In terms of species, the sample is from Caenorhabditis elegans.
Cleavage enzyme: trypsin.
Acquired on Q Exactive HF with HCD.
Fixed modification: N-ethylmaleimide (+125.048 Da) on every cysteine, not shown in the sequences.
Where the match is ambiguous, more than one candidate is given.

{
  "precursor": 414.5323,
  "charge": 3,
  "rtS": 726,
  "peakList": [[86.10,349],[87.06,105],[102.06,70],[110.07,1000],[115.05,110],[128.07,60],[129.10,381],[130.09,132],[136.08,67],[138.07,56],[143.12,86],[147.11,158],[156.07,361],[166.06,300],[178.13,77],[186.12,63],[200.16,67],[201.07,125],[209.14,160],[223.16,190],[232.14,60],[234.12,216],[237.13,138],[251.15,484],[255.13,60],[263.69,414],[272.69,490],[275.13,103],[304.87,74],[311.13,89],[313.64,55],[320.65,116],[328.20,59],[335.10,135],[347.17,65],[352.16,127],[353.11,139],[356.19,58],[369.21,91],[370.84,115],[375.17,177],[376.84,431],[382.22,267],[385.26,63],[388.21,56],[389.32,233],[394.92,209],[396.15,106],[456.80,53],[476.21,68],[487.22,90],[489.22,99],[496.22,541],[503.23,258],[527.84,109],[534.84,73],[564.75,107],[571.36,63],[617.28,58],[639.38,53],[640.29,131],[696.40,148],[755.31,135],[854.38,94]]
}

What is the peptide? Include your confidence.
LHHVDHGACK [almost certain, 99%]

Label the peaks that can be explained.
110.07 → imm. H
496.22 → y8 2+
251.15 → b2
376.84 → y9 3+
129.10 → y1-H2O
86.10 → imm. L/I
503.23 → y4
223.16 → a2
375.17 → y2
147.11 → y1
755.31 → y6
130.09 → y1-NH3
640.29 → y5
352.16 → int HVD
320.65 → y5 2+
564.75 → y9 2+
489.22 → int HHVD
854.38 → y7
487.22 → y8-H2O 2+
388.21 → b3